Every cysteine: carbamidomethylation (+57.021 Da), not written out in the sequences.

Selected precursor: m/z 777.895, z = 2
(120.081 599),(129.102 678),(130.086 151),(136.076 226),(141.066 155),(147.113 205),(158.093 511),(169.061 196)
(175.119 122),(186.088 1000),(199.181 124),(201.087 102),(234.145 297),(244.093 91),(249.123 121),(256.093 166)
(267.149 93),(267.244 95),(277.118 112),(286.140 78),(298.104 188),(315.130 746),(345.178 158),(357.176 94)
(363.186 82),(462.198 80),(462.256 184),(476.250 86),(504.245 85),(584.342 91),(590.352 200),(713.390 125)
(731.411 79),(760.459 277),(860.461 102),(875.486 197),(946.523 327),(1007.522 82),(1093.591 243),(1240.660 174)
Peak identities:
147.113	y_1+ +K
234.145	y_2+ +S
363.186	y_3+ +E
462.256	y_4+ +V
590.352	y_5+ +K
760.459	y_7+ +GL
875.486	y_8+ +D
946.523	y_9+ +A
1093.591	y_10+ +F
1240.660	y_11+ +F
186.088	b_2+ +NA
315.130	b_3+ +E
462.198	b_4+ +F
129.102	y_1-H2O+
130.086	y_1-NH3+
345.178	y_3-H2O+
169.061	b_2-NH3+
298.104	b_3-NH3+
158.093	a_2+
201.087	int AE
244.093	int ADG
249.123	int EF-CO
277.118	int EF
286.140	int DGL
357.176	int ADGL
120.081	imm. F
Interpretation: NAEFFADGLKVESK (99%)
Mods: none; Calculated mass: 1553.7726 Da; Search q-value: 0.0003; Measured neutral mass: 1553.775 Da; Residues whose order the peaks leave open: N1-A2, G8-L9

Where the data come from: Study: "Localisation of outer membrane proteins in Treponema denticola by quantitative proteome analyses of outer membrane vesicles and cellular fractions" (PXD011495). The sample was obtained from Treponema denticola ATCC 35405. Sample details: strain: ATCC 35405. The digest was prepared with trypsin. Mass spectrometer Q Exactive, fragmentation HCD.